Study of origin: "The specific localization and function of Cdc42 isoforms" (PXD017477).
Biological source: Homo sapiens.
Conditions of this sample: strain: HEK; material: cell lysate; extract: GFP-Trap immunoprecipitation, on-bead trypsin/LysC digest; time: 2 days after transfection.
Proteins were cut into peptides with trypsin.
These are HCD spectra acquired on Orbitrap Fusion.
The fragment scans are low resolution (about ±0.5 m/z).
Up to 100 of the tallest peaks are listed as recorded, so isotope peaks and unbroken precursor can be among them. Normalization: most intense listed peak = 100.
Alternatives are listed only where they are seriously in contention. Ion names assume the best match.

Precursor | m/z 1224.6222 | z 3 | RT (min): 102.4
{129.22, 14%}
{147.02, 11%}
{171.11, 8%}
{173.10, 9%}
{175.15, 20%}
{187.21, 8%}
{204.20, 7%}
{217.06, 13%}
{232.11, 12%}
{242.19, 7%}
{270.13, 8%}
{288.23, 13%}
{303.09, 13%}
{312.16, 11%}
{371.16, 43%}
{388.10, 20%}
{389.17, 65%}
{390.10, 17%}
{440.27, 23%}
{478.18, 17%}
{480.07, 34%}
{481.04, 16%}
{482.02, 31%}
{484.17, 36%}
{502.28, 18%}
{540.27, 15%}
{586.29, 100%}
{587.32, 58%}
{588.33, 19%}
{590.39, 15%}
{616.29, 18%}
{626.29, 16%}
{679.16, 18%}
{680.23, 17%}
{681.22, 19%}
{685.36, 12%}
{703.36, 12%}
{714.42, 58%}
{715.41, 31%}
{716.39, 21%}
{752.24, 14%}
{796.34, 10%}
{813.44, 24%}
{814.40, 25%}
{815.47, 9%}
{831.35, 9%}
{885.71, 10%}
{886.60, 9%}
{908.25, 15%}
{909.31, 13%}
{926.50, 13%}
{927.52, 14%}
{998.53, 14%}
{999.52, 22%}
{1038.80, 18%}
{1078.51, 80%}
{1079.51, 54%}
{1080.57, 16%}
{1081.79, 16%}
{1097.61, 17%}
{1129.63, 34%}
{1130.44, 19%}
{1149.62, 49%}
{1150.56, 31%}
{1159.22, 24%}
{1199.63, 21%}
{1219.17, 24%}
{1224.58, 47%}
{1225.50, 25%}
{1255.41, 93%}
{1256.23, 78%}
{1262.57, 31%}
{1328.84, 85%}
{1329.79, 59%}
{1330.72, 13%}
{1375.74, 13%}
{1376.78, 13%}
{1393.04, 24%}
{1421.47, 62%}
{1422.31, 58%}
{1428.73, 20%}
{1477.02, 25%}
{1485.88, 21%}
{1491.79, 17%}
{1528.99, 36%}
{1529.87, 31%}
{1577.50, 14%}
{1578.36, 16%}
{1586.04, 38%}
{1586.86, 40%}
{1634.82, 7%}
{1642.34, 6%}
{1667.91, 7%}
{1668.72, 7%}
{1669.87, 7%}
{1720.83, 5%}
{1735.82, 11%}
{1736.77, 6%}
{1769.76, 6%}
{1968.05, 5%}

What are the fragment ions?
175.15 is y_1+ +R, 232.11 is y_2+ +G, 303.09 is y_3+ +A, 440.27 is y_4+ +H, 626.29 is y_5+ +W, 1078.51 is y_9+, 1149.62 is y_10+ +A, 1262.57 is y_11+ +L, 1375.74 is y_12+ +I, 1081.79 is y_19++, 1255.41 is y_22++ +PSY, 1328.84 is y_23++ +F, 1393.04 is y_24++ +Q, 1421.47 is y_25++ +G, 1528.99 is y_27++ +SQ, 1586.04 is y_28++ +N, 1642.34 is y_29++ +I, 173.10 is b_2+ +AT, 288.23 is b_3+ +D, 389.17 is b_4+ +T, 502.28 is b_5+ +I, 616.29 is b_6+ +N, 703.36 is b_7+ +S, 831.35 is b_8+ +Q, 927.52 is b_17++, 1720.83 is b_31++, 270.13 is b_3-H2O+, 371.16 is b_4-H2O+, 484.17 is b_5-H2O+, 685.36 is b_7-H2O+, 813.44 is b_8-H2O+, 814.40 is b_8-NH3+, 998.53 is b_10-H2O+, 999.52 is b_10-NH3+, 390.10 is b_4+ isotope, 815.47 is b_8-NH3+ isotope, 1079.51 is y_9+ isotope, 1150.56 is y_10+ isotope, 1376.78 is y_12+ isotope

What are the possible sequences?
ATDTINSQGQFPSYLETVTKDILAPNLQWHAGR
Conf.: 0.99

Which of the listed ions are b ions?
b2, b3, b4, b5, b6, b7, b8, b17 and b31.

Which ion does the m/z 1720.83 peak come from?
The peak at m/z 1720.83 comes from b_31++, that is, the first 31 residues (ATDTINSQGQFPSYLETVTKDILAPNLQWHA), charge 2+.